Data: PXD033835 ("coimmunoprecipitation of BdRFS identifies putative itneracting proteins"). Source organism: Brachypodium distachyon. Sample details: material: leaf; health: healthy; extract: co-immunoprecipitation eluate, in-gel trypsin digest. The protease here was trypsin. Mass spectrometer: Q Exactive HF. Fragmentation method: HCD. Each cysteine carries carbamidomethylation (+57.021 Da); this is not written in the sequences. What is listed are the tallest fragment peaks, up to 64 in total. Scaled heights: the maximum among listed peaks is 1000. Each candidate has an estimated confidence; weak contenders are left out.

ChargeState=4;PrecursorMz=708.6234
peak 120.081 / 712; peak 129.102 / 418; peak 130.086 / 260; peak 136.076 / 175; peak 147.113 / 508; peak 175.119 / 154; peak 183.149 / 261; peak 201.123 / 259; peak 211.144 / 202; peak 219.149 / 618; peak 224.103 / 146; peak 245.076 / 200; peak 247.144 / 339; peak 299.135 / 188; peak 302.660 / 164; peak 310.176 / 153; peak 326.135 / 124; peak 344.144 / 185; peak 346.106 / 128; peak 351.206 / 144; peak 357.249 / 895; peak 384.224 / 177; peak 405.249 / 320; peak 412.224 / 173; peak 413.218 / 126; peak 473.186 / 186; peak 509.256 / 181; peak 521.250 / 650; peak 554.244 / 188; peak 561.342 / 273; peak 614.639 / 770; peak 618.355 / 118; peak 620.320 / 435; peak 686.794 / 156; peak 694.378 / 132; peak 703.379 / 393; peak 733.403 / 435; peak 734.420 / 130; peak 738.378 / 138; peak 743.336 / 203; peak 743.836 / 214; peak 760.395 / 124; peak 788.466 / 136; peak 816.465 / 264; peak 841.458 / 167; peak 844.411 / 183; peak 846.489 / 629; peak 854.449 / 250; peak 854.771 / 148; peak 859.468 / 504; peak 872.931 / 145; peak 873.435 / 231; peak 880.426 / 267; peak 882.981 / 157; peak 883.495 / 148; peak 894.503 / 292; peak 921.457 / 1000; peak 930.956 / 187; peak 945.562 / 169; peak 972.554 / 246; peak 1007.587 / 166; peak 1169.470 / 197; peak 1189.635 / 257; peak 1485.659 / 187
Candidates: {"VGPPPLPSGGLPGTENSDEARDFALPLK": "90%"}
Theoretical neutral mass: 2830.4501 Da
Measured neutral mass: 2830.464 Da
Stretches of unproven order: V1-P4, P5-L6, P7-G10, P12-E15, N16-L25, P26-L27
Peak identities: Imm-F (120.081); a2 (129.102); y1-NH3 (130.086); y1 (147.113); int PSGG (299.135); b4 (351.206); y3 (357.249); int PPPL (405.249); b6 (561.342); y13++ (738.378); b10-H2O (841.458); y15-H2O++ (844.411); b10 (859.468); y16-H2O++ (872.931); y16-H2O++ M+1 (873.435); y17-H2O++ (921.457); b11 (972.554)